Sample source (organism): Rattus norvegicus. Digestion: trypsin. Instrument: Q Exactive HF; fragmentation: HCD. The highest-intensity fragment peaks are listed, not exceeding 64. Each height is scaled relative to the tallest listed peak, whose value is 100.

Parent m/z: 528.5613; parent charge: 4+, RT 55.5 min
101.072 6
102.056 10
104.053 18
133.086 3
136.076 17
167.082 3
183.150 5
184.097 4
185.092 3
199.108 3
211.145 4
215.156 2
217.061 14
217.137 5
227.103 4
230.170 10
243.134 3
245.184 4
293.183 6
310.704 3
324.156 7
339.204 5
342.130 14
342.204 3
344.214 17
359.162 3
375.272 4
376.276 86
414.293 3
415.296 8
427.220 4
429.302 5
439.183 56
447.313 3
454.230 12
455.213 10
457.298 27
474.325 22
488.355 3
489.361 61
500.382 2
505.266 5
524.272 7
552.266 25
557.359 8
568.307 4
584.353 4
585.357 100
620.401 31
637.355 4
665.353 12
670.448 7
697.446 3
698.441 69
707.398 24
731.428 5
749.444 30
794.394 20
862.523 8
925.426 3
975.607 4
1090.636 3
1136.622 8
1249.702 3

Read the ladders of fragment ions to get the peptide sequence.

In neutral form, the 4+ precursor at m/z 528.5613 has a mass of 2110.216 Da.

y-ion ladder, read starting at the C-terminus, from H2O plus a proton (19.018):
y1 376.276: +357.258 = K(+229.16)
y2 489.361: +113.085 = L/I
y3 620.401: +131.040 = M
y4 749.444: +129.043 = E
y5 862.523: +113.079 = L/I
y6 975.607: +113.084 = L/I
y7 1090.636: +115.029 = D
Intact peptide (MH+) less the final y ion: 1020.59 = residues left unassigned

b ladder (N-terminus first), start = proton (1.007):
b1 344.214: +343.207 = N with the terminal +229.16
b2 457.298: +113.084 = L/I
b3 585.357: +128.059 = Q
b4 698.441: +113.084 = L/I
b? 1136.622: +438.181 = residues left unassigned
b? 1249.702: +113.080 = L/I

Joining the ladders at b 698.441 and y 1090.636: 323.15 = a gap that fits H + W (order open)

Partial sequence: [TMT6plex]-NLQL<gap 323.15>DLLEMLK[TMT6plex]. Leu and Ile weigh the same, so both are written L.

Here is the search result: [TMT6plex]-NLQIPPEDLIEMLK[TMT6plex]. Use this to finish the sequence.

323.15: PPE, 323.148 by calculation
Whole peptide: calculated 2110.211 Da, measured 2110.216.

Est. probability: 0.99
Assigned peaks: Imm-Q (101.072) | Imm-E (102.056) | Imm-M (104.053) | int. IP-CO (183.150) | int. PE-CO (199.108) | int. IP (211.145) | int. PE (227.103) | tag ion (230.170) | int. IE (243.134) | y2^2 (245.184) | y3^2 (310.704) | int. PPE (324.156) | int. QIP (339.204) | int. PED (342.130) | int. DLI (342.204) | b1 (344.214) | y1 (376.276) | a2 (429.302) | int. PPED (439.183) | int. PEDL (455.213) | b2 (457.298) | y2 (489.361) | int. PPEDL (552.266) | a3 (557.359) | b3 (585.357) | y3 (620.401) | int. PPEDLI (665.353) | a4 (670.448) | b4 (698.441) | y10^2 (707.398) | y4-H2O (731.428) | y4 (749.444) | y5 (862.523) | y6 (975.607) | y7 (1090.636) | b8 (1136.622) | b9 (1249.702)